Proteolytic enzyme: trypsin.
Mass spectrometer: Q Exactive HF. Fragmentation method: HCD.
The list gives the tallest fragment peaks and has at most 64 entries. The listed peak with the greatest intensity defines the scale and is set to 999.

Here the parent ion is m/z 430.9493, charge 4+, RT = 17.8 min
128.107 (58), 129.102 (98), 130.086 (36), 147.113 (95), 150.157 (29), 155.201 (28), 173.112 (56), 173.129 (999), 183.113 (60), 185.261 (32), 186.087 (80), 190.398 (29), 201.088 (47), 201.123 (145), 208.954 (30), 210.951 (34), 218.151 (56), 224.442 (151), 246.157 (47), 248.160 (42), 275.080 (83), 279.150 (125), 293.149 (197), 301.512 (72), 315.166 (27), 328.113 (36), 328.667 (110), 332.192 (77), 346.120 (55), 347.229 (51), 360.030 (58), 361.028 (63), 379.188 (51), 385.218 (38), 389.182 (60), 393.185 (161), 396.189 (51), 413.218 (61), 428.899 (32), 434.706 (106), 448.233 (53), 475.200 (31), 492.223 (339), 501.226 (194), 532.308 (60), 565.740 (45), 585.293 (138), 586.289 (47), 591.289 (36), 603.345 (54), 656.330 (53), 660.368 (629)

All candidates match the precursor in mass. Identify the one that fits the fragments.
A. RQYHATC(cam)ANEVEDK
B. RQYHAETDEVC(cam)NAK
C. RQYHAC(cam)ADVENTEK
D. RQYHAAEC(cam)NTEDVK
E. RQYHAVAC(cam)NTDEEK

B. For the b and y ions, the match counts are 7 for A, 13 for B, 6 for C, 8 for D and 6 for E.

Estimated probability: 0.99
Fragment ions: y1-18 = 129.102 | y1-17 = 130.086 | y1 = 147.113 | y2-17 = 201.123 | y2 = 218.151 | b4(2+) = 293.149 | y3-17 = 315.166 | b5(2+) = 328.667 | y3 = 332.192 | int. C(cam)NA = 346.120 | b6(2+) = 393.185 | b7-18(2+) = 434.706 | b3 = 448.233 | y4-17 = 475.200 | y4 = 492.223 | b8(2+) = 501.226 | b9(2+) = 565.740 | b4 = 585.293 | y5 = 591.289 | b5 = 656.330
Looks chimeric with: TVGAGQVTK, charge 2, m/z 430.75; its peaks: y2 = 248.160 | y3 = 347.229 | y5 = 532.308 | y6 = 603.345 | y7 = 660.368